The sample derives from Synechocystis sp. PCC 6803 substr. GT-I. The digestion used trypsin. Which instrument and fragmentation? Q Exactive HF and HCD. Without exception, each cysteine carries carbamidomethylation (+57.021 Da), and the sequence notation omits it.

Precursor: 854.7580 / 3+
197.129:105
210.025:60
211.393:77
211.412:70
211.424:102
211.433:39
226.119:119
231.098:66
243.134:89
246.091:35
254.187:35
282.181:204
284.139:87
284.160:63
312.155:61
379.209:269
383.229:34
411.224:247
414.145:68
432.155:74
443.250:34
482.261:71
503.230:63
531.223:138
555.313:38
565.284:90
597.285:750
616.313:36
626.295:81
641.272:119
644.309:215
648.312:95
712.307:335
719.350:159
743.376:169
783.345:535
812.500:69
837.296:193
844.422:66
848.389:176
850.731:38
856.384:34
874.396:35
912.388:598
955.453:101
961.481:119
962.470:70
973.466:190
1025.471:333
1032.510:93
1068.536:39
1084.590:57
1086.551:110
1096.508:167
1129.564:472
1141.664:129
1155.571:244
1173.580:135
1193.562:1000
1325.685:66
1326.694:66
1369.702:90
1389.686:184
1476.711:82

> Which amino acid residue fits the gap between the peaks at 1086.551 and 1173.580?
The two peaks differ by 87.029; this matches serine (S), residue mass 87.032.

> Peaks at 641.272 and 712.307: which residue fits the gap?
Spacing 71.035 -> alanine (A), residue mass 71.037.

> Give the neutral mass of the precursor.
It is 2561.252 Da, since (m/z − 1.00728) × 3 gives that value.

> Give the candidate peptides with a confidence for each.
GMGADVIVTEISPVPAIEAAM[Oxidation]DGFR (very strong)

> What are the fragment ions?
197.129 = internal PV; 231.098 = internal TE; 243.134 = internal EI; 246.091 = b3; 282.181 = internal PAI; 284.160 = internal SPV; 379.209 = y3; 411.224 = internal PAIE; 414.145 = b5-H2O; 432.155 = b5; 443.250 = internal IVTE; 482.261 = internal PAIEA; 503.230 = a6; 531.223 = b6; 565.284 = y11-CH4SO²⁺; 597.285 = y11²⁺; 616.313 = a7; 626.295 = b7-H2O; 641.272 = y5; 644.309 = b7; 648.312 = y6-CH4SO; 712.307 = y6; 719.350 = y7-CH4SO; 743.376 = b8; 783.345 = y7; 844.422 = b9; 848.389 = y8-CH4SO; 912.388 = y8; 955.453 = b10-H2O; 973.466 = b10; 1025.471 = y9; 1032.510 = y10-CH4SO; 1068.536 = b11-H2O; 1086.551 = b11; 1096.508 = y10; 1129.564 = y11-CH4SO; 1155.571 = b12-H2O; 1173.580 = b12; 1193.562 = y11; 1325.685 = y13-CH4SO; 1326.694 = y13-CH4SO 13C; 1369.702 = b14; 1389.686 = y13; 1476.711 = y14